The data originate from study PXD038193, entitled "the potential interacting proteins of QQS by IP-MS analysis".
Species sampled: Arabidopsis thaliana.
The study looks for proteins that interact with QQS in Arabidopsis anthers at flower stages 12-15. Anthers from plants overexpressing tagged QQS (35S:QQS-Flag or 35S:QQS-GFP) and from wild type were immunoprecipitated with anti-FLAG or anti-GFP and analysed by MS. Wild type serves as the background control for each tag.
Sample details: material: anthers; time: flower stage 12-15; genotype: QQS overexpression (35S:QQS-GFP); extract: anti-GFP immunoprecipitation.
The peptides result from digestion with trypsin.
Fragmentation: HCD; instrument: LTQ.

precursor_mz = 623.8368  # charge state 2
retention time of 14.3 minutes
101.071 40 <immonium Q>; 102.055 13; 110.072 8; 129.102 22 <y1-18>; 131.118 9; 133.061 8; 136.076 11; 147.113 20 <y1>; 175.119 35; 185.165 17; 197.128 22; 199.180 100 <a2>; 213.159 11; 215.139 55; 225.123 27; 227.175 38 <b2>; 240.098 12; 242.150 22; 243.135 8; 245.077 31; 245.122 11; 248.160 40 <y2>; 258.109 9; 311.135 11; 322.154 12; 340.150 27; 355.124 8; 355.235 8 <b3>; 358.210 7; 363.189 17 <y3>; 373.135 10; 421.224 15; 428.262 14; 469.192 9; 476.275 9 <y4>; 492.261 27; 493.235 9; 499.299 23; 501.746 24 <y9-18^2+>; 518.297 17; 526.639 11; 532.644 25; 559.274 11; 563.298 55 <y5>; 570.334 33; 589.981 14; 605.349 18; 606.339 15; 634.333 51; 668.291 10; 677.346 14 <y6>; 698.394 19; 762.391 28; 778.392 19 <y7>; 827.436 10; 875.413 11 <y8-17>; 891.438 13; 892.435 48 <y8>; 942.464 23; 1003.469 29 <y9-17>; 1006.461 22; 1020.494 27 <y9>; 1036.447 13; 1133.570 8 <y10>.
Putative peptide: ILQNTNSLDTK (very strong, 99%)
Modifications: none | Formula: C52H91N15O20 | Monoisotopic mass: 1245.6565 Da | Bond coverage: 10 of 10 | Protein match: Protein EXPORTIN 1A (XPO1, Q9SMV6) | Location: 57-67 | Organism: Arabidopsis thaliana | Neutral mass: 1245.659 Da | Specificity: one end was not made by the enzyme